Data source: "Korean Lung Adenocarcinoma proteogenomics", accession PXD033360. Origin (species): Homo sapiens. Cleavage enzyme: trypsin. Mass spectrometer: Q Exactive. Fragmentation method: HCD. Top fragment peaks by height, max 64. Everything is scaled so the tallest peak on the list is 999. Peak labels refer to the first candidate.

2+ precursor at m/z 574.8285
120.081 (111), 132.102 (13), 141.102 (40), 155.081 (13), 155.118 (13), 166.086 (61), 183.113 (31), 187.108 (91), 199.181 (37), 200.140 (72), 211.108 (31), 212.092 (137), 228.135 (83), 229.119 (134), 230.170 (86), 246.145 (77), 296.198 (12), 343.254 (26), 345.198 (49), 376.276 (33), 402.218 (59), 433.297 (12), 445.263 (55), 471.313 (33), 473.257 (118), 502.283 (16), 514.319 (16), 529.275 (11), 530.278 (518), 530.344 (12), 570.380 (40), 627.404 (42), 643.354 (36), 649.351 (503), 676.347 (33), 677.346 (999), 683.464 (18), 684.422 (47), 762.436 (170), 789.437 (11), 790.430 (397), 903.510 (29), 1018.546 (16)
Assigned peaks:
ion	m/z
b5	677.35
b4	530.28
a5	649.35
b6	790.43
a6	762.44
y2-NH3	229.12
b3	473.26
Imm-F	120.08
tag ion	230.17
y2-H2O	228.14
y2	246.15
b2	402.22
a3	445.26
b1	345.20
b7	903.51
a4	502.28
y1	132.10
Best match: (tmt)-DGAGFLINL (confidence 99%)
Error: -1.4 ppm
Backbone bonds with an ion: 8 of 8
Protein: Elongation factor 2 (EEF2, P13639)
Position in protein: 94-102
Neutral mass: 1147.642 Da
Residues the ladder does not order: none